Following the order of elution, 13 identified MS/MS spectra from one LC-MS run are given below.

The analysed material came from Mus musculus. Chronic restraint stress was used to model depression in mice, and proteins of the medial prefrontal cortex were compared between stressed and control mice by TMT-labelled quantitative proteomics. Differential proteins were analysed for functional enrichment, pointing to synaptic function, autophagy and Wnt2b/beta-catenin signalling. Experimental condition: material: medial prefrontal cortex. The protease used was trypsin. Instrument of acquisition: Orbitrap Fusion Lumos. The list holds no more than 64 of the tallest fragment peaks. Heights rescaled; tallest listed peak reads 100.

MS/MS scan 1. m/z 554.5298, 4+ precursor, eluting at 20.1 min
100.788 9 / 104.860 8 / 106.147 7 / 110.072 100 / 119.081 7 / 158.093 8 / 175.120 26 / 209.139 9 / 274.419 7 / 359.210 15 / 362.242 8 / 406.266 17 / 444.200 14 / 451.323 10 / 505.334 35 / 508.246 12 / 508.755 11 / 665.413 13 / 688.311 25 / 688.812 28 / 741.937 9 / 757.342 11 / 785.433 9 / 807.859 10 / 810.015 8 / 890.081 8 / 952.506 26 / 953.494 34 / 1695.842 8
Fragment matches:
175.120  y1 +R
359.210  y3 +PS
688.311  y11^2
406.266  b1 +[+304.2071]-T
505.334  b2 +V
158.093  y1-NH3
110.072  imm. H
688.812  y11^2 M+1
Candidates, best first:
#1 [+304.2071]-TVPTHMNDQNREEPSR - 0.90

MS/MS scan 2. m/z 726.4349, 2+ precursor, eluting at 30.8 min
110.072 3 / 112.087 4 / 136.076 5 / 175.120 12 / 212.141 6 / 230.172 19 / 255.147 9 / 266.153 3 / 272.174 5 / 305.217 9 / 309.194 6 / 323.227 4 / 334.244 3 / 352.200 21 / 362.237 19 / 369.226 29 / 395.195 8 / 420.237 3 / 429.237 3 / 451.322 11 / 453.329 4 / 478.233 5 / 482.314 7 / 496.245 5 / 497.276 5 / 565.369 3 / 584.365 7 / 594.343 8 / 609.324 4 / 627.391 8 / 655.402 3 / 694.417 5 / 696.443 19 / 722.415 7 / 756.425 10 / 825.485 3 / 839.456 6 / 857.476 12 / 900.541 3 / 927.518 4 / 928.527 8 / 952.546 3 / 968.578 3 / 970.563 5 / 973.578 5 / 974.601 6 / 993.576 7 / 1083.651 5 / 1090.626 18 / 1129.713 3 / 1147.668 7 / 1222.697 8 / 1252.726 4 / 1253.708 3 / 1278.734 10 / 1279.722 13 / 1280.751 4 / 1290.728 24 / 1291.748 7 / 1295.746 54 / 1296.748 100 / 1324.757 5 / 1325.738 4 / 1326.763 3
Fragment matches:
175.120  y1 +R
272.174  y2 +P
369.226  y3 +P
482.314  y4 +L
696.443  y6 +TL
825.485  y7 +E
993.576  y9 +PA
1090.626  y10 +P
362.237  b1 +[+304.2071]-G
627.391  b4 +PPA
756.425  b5 +E
857.476  b6 +T
970.563  b7 +L
1083.651  b8 +L
255.147  y2-NH3
352.200  y3-NH3
839.456  b6-H2O
952.546  b7-H2O
334.244  a1
266.153  int PPA
395.195  int PPAE
496.245  int PPAET
609.324  int PPAETL
112.087  imm. R-NH3
305.217  tag ion
Candidates, best first:
#1 [+304.2071]-GPPAETLLPPR - 0.99

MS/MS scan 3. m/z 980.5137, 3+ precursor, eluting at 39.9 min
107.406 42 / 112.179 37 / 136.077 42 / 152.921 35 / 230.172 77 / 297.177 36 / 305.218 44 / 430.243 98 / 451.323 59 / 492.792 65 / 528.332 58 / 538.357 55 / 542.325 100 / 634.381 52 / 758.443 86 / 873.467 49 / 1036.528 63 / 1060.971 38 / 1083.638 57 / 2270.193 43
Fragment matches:
451.323  y1 +K[+304.2071]
538.357  y2 +S
758.443  y4 +GY
873.467  y5 +D
1036.528  y6 +Y
492.792  b3^2 +[+304.2071]-K[+304.2071]SC[+57.0215]
1083.638  b4 +V
542.325  b4^2
634.381  b6^2 +PS
136.077  imm. Y
305.218  tag ion
Candidates, best first:
#1 [+304.2071]-K[+304.2071]SC[+57.0215]VPSC[+57.0215]FETVYDGYSK[+304.2071] - 0.99

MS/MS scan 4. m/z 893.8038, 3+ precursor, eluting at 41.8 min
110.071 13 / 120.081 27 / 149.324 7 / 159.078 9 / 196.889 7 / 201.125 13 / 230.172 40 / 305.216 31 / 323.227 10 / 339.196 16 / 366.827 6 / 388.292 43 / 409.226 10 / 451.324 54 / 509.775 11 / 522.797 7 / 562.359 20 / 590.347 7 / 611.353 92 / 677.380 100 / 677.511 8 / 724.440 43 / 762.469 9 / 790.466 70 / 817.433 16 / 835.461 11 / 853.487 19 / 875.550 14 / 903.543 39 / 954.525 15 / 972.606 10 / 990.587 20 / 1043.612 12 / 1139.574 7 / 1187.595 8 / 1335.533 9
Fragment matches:
451.324  y1 +K[+304.2071]
611.353  y2 +C[+57.0215]
724.440  y3 +L
590.347  b2 +[+304.2071]-RE
677.380  b3 +S
339.196  b3^2
835.461  y4-NH3
562.359  a2
120.081  imm. F
305.216  tag ion
Candidates, best first:
#1 [+304.2071]-RESELRFMMDDIQLC[+57.0215]K[+304.2071] - 0.90

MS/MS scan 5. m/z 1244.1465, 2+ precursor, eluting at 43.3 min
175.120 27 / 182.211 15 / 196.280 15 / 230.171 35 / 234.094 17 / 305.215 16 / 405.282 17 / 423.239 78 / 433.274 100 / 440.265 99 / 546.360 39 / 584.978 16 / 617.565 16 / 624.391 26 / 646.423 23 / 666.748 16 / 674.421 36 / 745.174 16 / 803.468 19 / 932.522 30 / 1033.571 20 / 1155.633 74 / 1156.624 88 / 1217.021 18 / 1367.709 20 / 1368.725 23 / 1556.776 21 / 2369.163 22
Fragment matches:
175.120  y1 +R
440.265  y4 +PPA
624.391  y6 +AL
1155.633  y11
1367.709  y13 +PD
433.274  b1 +[+304.2071]-Q
546.360  b2 +L
674.421  b3 +Q
803.468  b4 +E
932.522  b5 +E
1033.571  b6 +T
423.239  y4-NH3
405.282  a1
646.423  a3
305.215  tag ion
Candidates, best first:
#1 [+304.2071]-QLQEETSPDGIMTEALPPAR - 0.90

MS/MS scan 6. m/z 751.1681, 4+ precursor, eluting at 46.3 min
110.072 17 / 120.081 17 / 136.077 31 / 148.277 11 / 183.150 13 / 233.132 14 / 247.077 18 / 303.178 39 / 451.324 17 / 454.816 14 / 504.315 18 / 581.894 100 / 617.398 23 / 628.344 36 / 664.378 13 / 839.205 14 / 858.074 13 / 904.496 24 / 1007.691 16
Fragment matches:
303.178  y2 +QR
628.344  y5 +PLD
904.496  y7 +YL
504.315  b2 +[+304.2071]-AQ
617.398  b3 +L
581.894  b5^2 +IK[+304.2071]
136.077  imm. Y
Candidates, best first:
#1 [+304.2071]-AQLIK[+304.2071]PYMTQEGEYLPLDQR - 0.90

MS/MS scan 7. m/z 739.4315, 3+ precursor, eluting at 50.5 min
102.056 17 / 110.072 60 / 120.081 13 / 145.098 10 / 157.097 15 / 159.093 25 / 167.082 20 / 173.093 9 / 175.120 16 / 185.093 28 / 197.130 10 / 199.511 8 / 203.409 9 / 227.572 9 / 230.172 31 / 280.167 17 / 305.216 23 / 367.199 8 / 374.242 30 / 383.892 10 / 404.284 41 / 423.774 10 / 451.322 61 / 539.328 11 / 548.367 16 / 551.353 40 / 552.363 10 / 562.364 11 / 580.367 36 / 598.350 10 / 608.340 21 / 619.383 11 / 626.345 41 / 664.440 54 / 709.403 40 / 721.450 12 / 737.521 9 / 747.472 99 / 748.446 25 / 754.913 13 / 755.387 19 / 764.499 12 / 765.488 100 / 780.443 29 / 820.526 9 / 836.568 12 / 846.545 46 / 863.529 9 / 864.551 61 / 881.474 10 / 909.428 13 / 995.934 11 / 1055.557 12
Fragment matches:
451.322  y1 +K[+304.2071]
580.367  y2 +E
709.403  y3 +E
780.443  y4 +A
1055.557  y7 +SST
404.284  b1 +[+304.2071]-V
551.353  b2 +F
664.440  b3 +L
765.488  b4 +T
864.551  b5 +V
747.472  b4-H2O
846.545  b5-H2O
145.098  int TA-CO
157.097  int PS-CO
167.082  int PS-H2O
173.093  int TA
185.093  int PS
197.130  int VP
102.056  imm. E
120.081  imm. F
305.216  tag ion
Candidates, best first:
#1 [+304.2071]-VFLTVPSLSSTAEEK[+304.2071] - 0.99

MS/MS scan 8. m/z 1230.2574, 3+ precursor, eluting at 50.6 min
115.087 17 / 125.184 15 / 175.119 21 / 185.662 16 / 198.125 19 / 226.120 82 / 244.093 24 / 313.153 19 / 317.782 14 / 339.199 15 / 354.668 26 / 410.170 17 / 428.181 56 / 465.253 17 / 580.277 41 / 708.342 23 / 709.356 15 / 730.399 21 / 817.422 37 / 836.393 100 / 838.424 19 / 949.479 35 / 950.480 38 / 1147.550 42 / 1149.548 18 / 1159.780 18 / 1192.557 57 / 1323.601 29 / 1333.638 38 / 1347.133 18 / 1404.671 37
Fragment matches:
175.119  y1 +R
817.422  y7
1147.550  y10 +GC[+57.0215]I
1333.638  y11 +W
1404.671  y12 +A
465.253  b1 +[+304.2071]-C[+57.0215]
580.277  b2 +D
708.342  b3 +Q
836.393  b4 +Q
949.479  b5 +I
1192.557  b7 +QD
1323.601  b8 +M
198.125  int PQ-CO
226.120  int PQ
244.093  int DQ
313.153  int PQS
428.181  int PQSD
950.480  b5 M+1
Candidates, best first:
#1 [+304.2071]-C[+57.0215]DQQIQDMPVPQSDPQLAWGC[+57.0215]ISGLQQER - 0.90

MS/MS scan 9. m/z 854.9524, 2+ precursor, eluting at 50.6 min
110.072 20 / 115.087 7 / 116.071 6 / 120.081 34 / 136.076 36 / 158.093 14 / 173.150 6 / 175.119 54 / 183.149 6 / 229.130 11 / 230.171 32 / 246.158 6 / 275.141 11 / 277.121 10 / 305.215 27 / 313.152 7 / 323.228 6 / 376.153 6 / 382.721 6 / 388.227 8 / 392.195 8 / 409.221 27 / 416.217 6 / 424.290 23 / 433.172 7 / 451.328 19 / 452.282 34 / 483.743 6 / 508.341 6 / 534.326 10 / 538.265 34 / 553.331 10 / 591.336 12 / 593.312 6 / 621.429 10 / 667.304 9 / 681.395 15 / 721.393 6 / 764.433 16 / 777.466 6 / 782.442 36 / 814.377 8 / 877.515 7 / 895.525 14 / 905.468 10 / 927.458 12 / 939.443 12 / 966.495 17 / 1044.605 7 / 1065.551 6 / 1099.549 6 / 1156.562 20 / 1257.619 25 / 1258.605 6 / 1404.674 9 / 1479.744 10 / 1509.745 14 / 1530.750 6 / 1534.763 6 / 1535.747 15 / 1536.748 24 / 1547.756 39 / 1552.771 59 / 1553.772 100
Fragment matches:
175.119  y1 +R
246.158  y2 +A
409.221  y3 +Y
538.265  y4 +E
667.304  y5 +E
814.377  y6 +F
927.458  y7 +I
1099.549  y9 +AT
1156.562  y10 +G
1257.619  y11 +T
452.282  b1 +[+304.2071]-F
553.331  b2 +T
681.395  b4 +GA
782.442  b5 +T
895.525  b6 +I
1534.763  b11
158.093  y1-NH3
229.130  y2-NH3
392.195  y3-NH3
764.433  b5-H2O
877.515  b6-H2O
424.290  a1
277.121  int FE
120.081  imm. F
136.076  imm. Y
305.215  tag ion
Candidates, best first:
#1 [+304.2071]-FTGATIFEEYAR - 0.99

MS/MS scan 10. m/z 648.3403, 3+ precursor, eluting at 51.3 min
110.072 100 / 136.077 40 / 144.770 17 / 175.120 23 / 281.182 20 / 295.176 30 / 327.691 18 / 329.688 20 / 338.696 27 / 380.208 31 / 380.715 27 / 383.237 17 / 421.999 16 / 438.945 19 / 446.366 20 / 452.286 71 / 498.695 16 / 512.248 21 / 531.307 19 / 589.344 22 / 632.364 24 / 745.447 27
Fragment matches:
175.120  y1 +R
531.307  y4 +GWL
632.364  y5 +T
745.447  y6 +L
452.286  b1 +[+304.2071]-F
589.344  b2 +H
295.176  b2^2
338.696  b3^2 +S
329.688  b3-H2O^2
380.208  b4-H2O^2
110.072  imm. H
136.077  imm. Y
Candidates, best first:
#1 [+304.2071]-FHSTYEELTGWLR - 0.99

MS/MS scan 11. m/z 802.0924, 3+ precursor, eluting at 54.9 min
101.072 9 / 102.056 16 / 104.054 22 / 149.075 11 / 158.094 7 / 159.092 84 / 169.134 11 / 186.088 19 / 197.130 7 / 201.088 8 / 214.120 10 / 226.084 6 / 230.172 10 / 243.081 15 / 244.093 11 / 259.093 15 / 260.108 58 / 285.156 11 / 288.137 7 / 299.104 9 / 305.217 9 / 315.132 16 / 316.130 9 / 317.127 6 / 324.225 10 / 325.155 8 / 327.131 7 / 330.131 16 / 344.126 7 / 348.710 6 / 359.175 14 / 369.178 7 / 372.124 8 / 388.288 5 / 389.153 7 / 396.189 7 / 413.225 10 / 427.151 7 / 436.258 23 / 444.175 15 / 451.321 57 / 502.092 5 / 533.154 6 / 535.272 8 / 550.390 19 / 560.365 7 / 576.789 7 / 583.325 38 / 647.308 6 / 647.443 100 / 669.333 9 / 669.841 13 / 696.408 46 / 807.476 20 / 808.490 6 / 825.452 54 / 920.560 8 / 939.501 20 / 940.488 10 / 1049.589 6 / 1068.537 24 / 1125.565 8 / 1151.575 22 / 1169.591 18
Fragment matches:
451.321  y1 +K[+304.2071]
550.390  y2 +V
647.443  y3 +P
324.225  y3^2
807.476  y4 +C[+57.0215]
920.560  y5 +L
436.258  b1 +[+304.2071]-M
583.325  b2 +F
696.408  b3 +L
825.452  b4 +E
939.501  b5 +N
1068.537  b6 +E
1169.591  b7 +T
1151.575  b7-H2O
169.134  int PV-CO
197.130  int PV
226.084  int EN-H2O
244.093  int EN
288.137  int TW
316.130  int WE
102.056  imm. E
104.054  imm. M
159.092  imm. W
305.217  tag ion
Candidates, best first:
#1 [+304.2071]-MFLENETWELC[+57.0215]PVK[+304.2071] - 0.99

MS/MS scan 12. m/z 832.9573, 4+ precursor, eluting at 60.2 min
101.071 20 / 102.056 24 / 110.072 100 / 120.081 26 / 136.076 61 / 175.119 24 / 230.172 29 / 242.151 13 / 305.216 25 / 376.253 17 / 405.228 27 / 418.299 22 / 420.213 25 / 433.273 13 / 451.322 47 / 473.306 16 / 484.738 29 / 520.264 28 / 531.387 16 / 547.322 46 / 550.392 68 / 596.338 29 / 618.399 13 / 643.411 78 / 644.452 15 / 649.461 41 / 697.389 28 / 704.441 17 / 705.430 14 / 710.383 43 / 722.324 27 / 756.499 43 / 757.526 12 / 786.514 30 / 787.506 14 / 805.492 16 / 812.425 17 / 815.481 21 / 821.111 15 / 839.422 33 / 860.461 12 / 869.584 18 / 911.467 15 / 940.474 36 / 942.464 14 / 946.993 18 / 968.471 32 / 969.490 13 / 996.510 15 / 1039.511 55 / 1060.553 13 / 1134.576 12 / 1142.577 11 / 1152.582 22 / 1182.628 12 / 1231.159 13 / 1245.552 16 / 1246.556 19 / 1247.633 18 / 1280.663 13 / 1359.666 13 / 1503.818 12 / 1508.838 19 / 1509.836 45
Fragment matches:
451.322  y1 +K[+304.2071]
550.392  y2 +V
649.461  y3 +V
786.514  y4 +H
376.253  b1 +[+304.2071]-A
433.273  b2 +G
547.322  b3 +N
710.383  b4 +Y
839.422  b5 +E
968.471  b6 +E
1039.511  b7 +A
1152.582  b8 +L
1280.663  b9 +Q
911.467  b13^2
946.993  b14^2 +A
996.510  b15^2 +V
1060.553  b16^2 +Q
1134.576  b8-H2O
940.474  a6
242.151  int LQ
101.071  imm. Q
102.056  imm. E
110.072  imm. H
120.081  imm. F
136.076  imm. Y
305.216  tag ion
Candidates, best first:
#1 [+304.2071]-AGNYEEALQLYQHAVQYFLHVVK[+304.2071] - 0.99

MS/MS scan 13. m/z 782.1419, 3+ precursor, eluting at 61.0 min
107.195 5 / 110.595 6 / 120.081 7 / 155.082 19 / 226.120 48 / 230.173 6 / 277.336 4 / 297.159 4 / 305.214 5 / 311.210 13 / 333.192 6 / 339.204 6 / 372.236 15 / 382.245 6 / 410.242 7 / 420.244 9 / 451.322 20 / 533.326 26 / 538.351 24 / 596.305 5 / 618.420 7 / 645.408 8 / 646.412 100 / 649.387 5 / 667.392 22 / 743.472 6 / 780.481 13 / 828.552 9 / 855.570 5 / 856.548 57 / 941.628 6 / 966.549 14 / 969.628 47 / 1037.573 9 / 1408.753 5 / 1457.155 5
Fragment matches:
451.322  y1 +K[+304.2071]
538.351  y2 +S
667.392  y3 +E
780.481  y4 +I
966.549  y6 +GE
1037.573  y7 +A
420.244  b1 +[+304.2071]-D
533.326  b2 +L
646.412  b3 +L
743.472  b4 +P
856.548  b5 +L
969.628  b6 +L
649.387  y3-H2O
618.420  a3
828.552  a5
155.082  int PG
226.120  int PGA
339.204  int LPGA
410.242  int PGAIA
305.214  tag ion
Candidates, best first:
#1 [+304.2071]-DLLPLLPGAIAGEIESK[+304.2071] - 0.99